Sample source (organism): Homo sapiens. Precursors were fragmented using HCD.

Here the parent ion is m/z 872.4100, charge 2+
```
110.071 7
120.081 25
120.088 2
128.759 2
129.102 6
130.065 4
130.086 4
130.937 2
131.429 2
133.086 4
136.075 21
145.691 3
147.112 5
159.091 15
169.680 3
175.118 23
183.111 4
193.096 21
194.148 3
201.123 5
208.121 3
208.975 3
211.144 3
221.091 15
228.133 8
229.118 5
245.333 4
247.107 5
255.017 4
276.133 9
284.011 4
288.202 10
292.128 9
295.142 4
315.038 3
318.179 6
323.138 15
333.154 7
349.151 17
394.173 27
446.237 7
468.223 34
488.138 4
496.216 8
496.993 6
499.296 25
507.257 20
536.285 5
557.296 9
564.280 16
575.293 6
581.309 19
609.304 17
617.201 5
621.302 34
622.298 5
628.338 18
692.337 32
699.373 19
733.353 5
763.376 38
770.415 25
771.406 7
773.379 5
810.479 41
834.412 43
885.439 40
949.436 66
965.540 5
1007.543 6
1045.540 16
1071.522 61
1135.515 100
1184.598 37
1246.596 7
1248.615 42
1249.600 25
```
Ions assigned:
- 175.12: y1
- 288.20: y2
- 564.28: y4
- 621.30: y5
- 692.34: y6
- 763.38: y7
- 834.41: y8
- 949.44: y9
- 1135.52: y10
- 1248.62: y11
- 221.09: b2
- 292.13: b3
- 349.15: b4
- 496.22: b5
- 609.30: b6
- 628.34: y6-CH4SO
- 699.37: y7-CH4SO
- 770.42: y8-CH4SO
- 885.44: y9-CH4SO
- 1071.52: y10-CH4SO
- 1184.60: y11-CH4SO
- 193.10: a2
- 468.22: a5
- 581.31: a6
- 276.13: int. AGF
- 318.18: int. GFL
- 120.08: immonium F
- 136.08: immonium Y
- 159.09: immonium W
ID: GYAGFLWDAAAGM(ox)ELR [very high, 99%]
Mods: oxidation on M13
Elemental formula: C79H114N20O23S
Error: -1.8 ppm
Backbone bonds with an ion: 13 of 15
Neutral mass: 1742.805 Da
Order taken from the database: G1-Y2, M13-E14